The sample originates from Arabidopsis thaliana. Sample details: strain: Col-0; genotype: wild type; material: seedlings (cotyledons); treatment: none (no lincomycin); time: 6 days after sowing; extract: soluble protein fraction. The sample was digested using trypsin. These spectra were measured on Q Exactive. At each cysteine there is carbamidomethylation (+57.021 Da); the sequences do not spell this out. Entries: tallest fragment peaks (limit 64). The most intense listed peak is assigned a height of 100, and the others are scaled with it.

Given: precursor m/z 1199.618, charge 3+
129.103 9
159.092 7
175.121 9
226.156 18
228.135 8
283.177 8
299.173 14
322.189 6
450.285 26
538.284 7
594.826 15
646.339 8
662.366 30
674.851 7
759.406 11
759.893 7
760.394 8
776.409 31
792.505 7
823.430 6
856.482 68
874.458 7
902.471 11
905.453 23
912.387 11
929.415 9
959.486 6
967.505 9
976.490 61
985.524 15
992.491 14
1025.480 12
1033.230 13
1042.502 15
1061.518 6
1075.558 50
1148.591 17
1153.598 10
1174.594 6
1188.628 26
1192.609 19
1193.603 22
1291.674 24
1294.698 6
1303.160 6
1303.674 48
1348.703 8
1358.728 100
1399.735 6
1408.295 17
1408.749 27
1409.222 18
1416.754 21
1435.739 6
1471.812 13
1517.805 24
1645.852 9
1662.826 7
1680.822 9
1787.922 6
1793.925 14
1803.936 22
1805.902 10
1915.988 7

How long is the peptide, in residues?
34 residues.

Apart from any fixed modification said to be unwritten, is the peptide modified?
Yes, it has cyclisation to pyroglutamate on the N-terminus.

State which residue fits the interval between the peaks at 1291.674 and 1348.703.
The two peaks differ by 57.029; this matches glycine (G), residue mass 57.021.

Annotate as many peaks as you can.
175.12 y1, 322.19 y2, 450.29 y3, 662.37 y5, 776.41 y6, 905.45 y7, 976.49 y8, 1075.56 y9, 538.28 y9 2+, 594.83 y10 2+, 1303.67 y11, 1416.75 y12, 1517.81 y13, 759.41 y13 2+, 1645.85 y14, 823.43 y14 2+, 1803.94 y16, 902.47 y16 2+, 1153.60 y22 2+, 992.49 b9, 1192.61 b11, 1291.67 b12, 646.34 b12 2+, 1348.70 b13, 674.85 b13 2+, 1435.74 b14, 1680.82 b17, 1793.93 b18, 1399.74 y12-NH3, 1061.52 b10-H2O, 1174.59 b11-H2O, 759.89 b15-H2O 2+, 1662.83 b17-H2O, 226.16 internal-PK, 283.18 internal-GPK, 159.09 imm. W, 760.39 b15-H2O 2+ 13C, 1193.60 b11 13C

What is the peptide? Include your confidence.
- [-17.0265]-QSWDGPKPISIVGSTGSIGTQTLDIVAENPDKFR [99%]